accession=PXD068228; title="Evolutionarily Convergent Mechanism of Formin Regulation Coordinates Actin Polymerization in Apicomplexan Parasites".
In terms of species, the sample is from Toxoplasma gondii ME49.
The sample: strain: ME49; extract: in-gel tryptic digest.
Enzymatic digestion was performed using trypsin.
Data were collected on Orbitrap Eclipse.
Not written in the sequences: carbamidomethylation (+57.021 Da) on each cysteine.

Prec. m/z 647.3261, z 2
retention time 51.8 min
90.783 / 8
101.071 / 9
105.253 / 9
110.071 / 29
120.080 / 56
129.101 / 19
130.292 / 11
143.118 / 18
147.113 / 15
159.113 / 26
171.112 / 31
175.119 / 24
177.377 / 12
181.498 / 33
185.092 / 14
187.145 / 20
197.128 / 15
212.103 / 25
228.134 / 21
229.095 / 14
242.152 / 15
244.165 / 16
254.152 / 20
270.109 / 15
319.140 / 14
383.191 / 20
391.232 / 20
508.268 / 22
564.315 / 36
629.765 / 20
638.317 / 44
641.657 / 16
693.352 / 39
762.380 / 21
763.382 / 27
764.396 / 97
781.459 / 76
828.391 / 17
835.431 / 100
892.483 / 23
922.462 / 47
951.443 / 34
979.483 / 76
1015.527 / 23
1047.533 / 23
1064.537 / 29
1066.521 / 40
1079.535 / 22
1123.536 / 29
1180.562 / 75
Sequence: LGGSGSAAEEFIR 0.99
Error: +1.2 ppm; Protein: Sas10 C-terminal domain-containing protein (TGME49_316900, S8EQE2); Position in protein: 69-81; Organism: Toxoplasma gondii; Precursor neutral mass: 1292.638 Da; Stretches of unproven order: E10-I12
Labelled peaks: {"835.43": "y_7+", "764.40": "y_6+", "979.48": "y_9+", "1180.56": "y_12+", "120.08": "imm(F)", "922.46": "y_8+", "638.32": "p-H2O++", "1066.52": "y_10+", "693.35": "y_5+", "564.32": "y_4+", "171.11": "b_2+", "1123.54": "y_11+", "175.12": "y_1+", "228.13": "b_3+", "143.12": "a_2+"}